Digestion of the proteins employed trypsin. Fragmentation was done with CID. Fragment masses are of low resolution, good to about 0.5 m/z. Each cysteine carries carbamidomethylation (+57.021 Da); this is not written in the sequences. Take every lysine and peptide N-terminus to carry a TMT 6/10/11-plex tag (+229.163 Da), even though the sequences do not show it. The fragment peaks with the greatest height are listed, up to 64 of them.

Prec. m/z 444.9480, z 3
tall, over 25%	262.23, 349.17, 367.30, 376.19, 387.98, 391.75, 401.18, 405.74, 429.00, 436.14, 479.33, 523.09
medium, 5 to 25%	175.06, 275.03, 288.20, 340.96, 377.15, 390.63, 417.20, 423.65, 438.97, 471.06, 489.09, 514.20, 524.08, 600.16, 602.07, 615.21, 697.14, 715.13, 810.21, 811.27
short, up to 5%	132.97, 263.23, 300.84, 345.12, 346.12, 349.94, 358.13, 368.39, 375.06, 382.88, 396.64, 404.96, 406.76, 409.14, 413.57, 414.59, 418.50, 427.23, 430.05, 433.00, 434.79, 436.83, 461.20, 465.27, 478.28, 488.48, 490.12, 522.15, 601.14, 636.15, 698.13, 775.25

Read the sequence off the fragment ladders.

For the precursor at m/z 444.9480 in charge state 3+, the neutral mass is 1331.822 Da.

Here is the y series, read from the C-terminus and starting from water plus a proton (19.018):
y1 376.19: +357.17 = K(+229.16)
y2 523.09: +146.90 = F
y3 636.15: +113.06 = L/I
From the final y ion to the full peptide (MH+): 696.68 = a stretch that the mass alone does not identify

From a start of one proton (1.007), the b ions read from the N-terminal end:
b2 471.06: +470.05 = a gap that fits L/I + Q, after taking off the terminal +229.16 (order open)
b3 600.16: +129.10 = E
b4 697.14: +96.98 = P
b5 810.21: +113.07 = L/I
Subtracting water and the last b ion from MH+: 504.61 = a gap that fits F + K(+229.16), or K(+229.16) + M(+15.99) (order open)

From these steps alone: [470.05]EPLFK. I and L are not distinguished.

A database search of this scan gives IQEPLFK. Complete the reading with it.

Gap 470.05 -> [TMT6plex]-IQ (470.306)
The whole peptide comes to 1331.822 Da, against 1331.822 measured.

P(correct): 98%
Peak assignments: 376.19 = y1, 523.09 = y2, 262.23 = y2++, 636.15 = y3, 367.30 = y4++, 471.06 = b2, 600.16 = b3, 697.14 = b4, 349.17 = b4++, 810.21 = b5, 405.74 = b5++, 479.33 = b6++, 396.64 = b5-H2O++, 438.97 = p-H2O+++, 377.15 = y1 isotope, 524.08 = y2 isotope, 601.14 = b3 isotope, 698.13 = b4 isotope, 811.27 = b5 isotope